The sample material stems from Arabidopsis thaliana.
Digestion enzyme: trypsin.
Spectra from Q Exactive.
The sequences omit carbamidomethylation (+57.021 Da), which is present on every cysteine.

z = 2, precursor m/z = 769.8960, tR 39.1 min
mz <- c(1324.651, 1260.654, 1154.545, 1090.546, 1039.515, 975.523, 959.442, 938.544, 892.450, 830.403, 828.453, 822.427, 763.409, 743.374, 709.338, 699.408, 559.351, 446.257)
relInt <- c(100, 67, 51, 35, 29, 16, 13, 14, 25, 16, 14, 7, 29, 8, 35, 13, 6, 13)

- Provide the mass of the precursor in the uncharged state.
  1537.777 Da; that is (m/z − 1.00728) times 2.

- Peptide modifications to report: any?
  Yes. To report: oxidation on M9.

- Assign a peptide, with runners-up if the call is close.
  * TIGLDFEGM[+15.9949]IADIK (prob. 0.99)

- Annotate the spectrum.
  446.257 is y4 | 559.351 is y5 | 699.408 is y7-CH4SO | 763.409 is y7 | 828.453 is y8-CH4SO | 892.450 is y8 | 975.523 is y9-CH4SO | 1039.515 is y9 | 1090.546 is y10-CH4SO | 1154.545 is y10 | 1260.654 is y12-CH4SO | 1324.651 is y12

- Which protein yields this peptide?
  Aspartate aminotransferase, chloroplastic (ASP5, P46248), residues 205 to 218; the same sequence is also encoded elsewhere (other genes: 3).

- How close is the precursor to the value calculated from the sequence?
  Taking 769.8922 as the calculated m/z, the error equals +5.0 ppm.

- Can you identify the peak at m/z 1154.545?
  That peak, m/z 1154.545, is y10: the last 10 residues (DFEGMIADIK), charge 1+.

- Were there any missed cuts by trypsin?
  None.